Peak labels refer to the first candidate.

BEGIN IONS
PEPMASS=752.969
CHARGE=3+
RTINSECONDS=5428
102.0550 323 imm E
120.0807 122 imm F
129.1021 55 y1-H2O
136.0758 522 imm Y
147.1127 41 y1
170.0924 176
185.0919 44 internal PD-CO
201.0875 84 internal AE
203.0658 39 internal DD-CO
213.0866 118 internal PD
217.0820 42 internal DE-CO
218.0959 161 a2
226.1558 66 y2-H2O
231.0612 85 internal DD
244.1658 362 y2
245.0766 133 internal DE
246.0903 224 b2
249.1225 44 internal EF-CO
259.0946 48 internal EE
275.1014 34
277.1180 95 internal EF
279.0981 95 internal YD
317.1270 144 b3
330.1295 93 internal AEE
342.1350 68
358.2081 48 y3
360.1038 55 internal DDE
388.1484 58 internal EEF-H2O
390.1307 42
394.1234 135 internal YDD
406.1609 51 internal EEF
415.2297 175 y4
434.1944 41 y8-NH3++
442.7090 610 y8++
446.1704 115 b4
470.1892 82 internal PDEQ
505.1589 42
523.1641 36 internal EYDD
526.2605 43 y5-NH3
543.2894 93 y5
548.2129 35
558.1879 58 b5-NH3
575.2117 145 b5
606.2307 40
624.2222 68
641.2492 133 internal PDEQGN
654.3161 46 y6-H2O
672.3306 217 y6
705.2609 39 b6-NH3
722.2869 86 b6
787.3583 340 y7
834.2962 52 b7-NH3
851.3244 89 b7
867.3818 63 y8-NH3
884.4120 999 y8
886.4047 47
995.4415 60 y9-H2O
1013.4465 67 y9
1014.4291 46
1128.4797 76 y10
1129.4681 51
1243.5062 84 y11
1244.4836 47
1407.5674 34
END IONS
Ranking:
- NMAEEFEYDDEPDEQGNPK, probability 0.99
Formula: C94H133N23O40S
Monoisotopic mass: 2255.8801 Da
Explained intensity: 91%
Backbone bonds with an ion: 17 of 18
Protein match: Cytochrome c1, heme protein, mitochondrial (CYT1, P07143)
Species: Saccharomyces cerevisiae
Measured neutral mass: 2255.885 Da
Residues the ladder does not order: N1-M2

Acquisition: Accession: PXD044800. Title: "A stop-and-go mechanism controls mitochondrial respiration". Sample: Saccharomyces cerevisiae. Sample conditions: material: mitochondria. Proteins were subjected to digestion with trypsin. Measured on Orbitrap Exploris 480.